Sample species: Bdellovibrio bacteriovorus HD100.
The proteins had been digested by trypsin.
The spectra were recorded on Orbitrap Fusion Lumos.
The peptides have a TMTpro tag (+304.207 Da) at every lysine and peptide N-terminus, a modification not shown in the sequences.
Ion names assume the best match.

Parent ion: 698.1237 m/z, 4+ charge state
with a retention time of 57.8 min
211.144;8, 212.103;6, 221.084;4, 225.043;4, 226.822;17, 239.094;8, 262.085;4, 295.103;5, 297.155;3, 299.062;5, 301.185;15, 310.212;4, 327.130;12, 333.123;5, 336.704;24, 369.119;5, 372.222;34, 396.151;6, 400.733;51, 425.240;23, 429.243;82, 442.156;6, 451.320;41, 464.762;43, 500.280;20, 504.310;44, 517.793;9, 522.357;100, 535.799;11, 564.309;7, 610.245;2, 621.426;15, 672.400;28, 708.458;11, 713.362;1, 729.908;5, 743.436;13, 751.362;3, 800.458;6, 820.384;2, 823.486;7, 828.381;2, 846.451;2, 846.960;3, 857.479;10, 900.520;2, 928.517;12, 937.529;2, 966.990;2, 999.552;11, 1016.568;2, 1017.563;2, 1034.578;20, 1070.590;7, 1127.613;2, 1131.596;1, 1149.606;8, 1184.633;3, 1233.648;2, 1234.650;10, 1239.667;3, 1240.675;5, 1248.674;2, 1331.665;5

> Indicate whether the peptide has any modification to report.
The answer is yes: oxidation on M14.

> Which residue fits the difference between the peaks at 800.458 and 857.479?
Gap: 57.021 | Match: glycine (G) | Residue mass: 57.021

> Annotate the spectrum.
451.320 is y1 +K; 522.357 is y2 +A; 621.426 is y3 +V; 708.458 is y4 +S; 823.486 is y5 +D; 937.529 is y6 +N; 1034.578 is y7 +P; 517.793 is y7++; 1149.606 is y8 +D; 1248.674 is y9 +V; 729.908 is y11++ +PL; 504.310 is b3 +GAA; 672.400 is b5 +PA; 743.436 is b6 +A; 800.458 is b7 +G; 857.479 is b8 +G; 928.517 is b9 +A; 999.552 is b10 +A; 1070.590 is b11 +A; 1127.613 is b12 +G; 1184.633 is b13 +G; 1331.665 is b14 +M[+15.9949]; 1016.568 is y7-H2O; 1017.563 is y7-NH3; 1131.596 is y8-H2O; 900.520 is a9; 211.144 is internal-PL; 212.103 is internal-PN; 262.085 is internal-GGM[+15.9949]; 297.155 is internal-PAAG; 310.212 is internal-PLV; 327.130 is internal-DPN; 333.123 is internal-AGGM[+15.9949]; 425.240 is internal-PLVD; 442.156 is internal-DPND

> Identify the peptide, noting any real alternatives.
#1 GAAPAAGGAAAGGM[+15.9949]PLVDPNDSVAK [0.99]

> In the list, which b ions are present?
b3, b5, b6, b7, b8, b9, b10, b11, b12, b13 and b14.